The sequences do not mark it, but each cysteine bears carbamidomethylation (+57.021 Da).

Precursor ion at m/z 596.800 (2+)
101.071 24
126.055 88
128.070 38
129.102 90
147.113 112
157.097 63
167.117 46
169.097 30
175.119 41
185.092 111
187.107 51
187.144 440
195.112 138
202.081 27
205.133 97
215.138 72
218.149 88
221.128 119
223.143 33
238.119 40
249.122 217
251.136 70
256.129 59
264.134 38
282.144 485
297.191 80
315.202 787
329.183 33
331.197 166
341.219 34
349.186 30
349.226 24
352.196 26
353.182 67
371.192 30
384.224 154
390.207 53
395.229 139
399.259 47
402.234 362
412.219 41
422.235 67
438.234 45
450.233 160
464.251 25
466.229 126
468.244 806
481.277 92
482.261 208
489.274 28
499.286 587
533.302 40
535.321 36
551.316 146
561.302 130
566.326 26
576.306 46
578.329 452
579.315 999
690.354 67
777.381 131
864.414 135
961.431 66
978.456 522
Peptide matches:
- TINSSNSVTNR (confident)
Theoretical neutral mass: 1191.5844 Da; Explained intensity: 17%; Bonds covered: 8 of 10; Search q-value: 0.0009; Observed mass: 1191.585 Da; Order taken from the database: T1-I2, T9-N10
Assignments:
101.071 24 n/a
126.055 88 n/a
128.070 38 n/a
129.102 90 n/a
147.113 112 n/a
157.097 63 n/a
167.117 46 n/a
169.097 30 n/a
175.119 41 y1
185.092 111 n/a
187.107 51 n/a
187.144 440 a2
195.112 138 n/a
202.081 27 n/a
205.133 97 n/a
215.138 72 b2
218.149 88 n/a
221.128 119 n/a
223.143 33 n/a
238.119 40 n/a
249.122 217 n/a
251.136 70 n/a
256.129 59 n/a
264.134 38 n/a
282.144 485 n/a
297.191 80 n/a
315.202 787 n/a
329.183 33 b3
331.197 166 n/a
341.219 34 n/a
349.186 30 n/a
349.226 24 n/a
352.196 26 n/a
353.182 67 n/a
371.192 30 n/a
384.224 154 n/a
390.207 53 y3
395.229 139 n/a
399.259 47 n/a
402.234 362 n/a
412.219 41 n/a
422.235 67 n/a
438.234 45 n/a
450.233 160 n/a
464.251 25 n/a
466.229 126 n/a
468.244 806 n/a
481.277 92 n/a
482.261 208 n/a
489.274 28 y4
499.286 587 n/a
533.302 40 n/a
535.321 36 n/a
551.316 146 n/a
561.302 130 n/a
566.326 26 n/a
576.306 46 y5
578.329 452 n/a
579.315 999 n/a
690.354 67 y6
777.381 131 y7
864.414 135 y8
961.431 66 y9-NH3
978.456 522 y9

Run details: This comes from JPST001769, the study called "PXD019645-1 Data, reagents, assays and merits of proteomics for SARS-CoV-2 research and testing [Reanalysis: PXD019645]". Protease: trypsin. Instrument for these spectra: Orbitrap Fusion Lumos.